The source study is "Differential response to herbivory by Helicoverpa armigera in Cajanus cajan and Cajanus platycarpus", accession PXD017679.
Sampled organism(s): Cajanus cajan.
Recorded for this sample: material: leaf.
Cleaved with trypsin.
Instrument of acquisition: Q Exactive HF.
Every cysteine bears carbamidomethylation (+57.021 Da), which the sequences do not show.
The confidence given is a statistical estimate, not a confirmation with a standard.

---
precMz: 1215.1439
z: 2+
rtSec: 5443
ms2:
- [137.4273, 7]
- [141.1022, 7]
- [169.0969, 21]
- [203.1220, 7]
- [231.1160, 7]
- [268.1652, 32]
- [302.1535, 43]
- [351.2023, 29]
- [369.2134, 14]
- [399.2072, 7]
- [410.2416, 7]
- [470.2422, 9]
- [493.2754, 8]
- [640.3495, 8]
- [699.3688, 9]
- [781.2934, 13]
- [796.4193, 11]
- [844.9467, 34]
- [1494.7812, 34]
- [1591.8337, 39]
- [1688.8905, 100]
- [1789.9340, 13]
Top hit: MVAAPAVTPPPPSLDFETSVFKK - 0.90
Modifications: none
Chemical formula: C113H177N25O32S
Calculated monoisotopic mass: 2428.2712 Da
Explained intensity: 76%
Cleavages seen: 8 of 22
Source protein: Ketol-acid reductoisomerase, chloroplastic (KK1_028645, A0A151S497)
Location: 51-73
Taxon: Cajanus cajan
Precursor neutral mass: 2428.273 Da
Peaks accounted for: internal AP-CO at 141.1022; internal AP at 169.0969; a_2 at 203.1220; b_2 at 231.1160; internal PAV at 268.1652; b_3 at 302.1535; internal PAVT at 369.2134; b_5 at 470.2422; b_7 at 640.3495; y_12^2 at 699.3688; y_14^2 at 796.4193; y_15^2 at 844.9467; y_13 at 1494.7812; y_15 at 1688.8905; y_16 at 1789.9340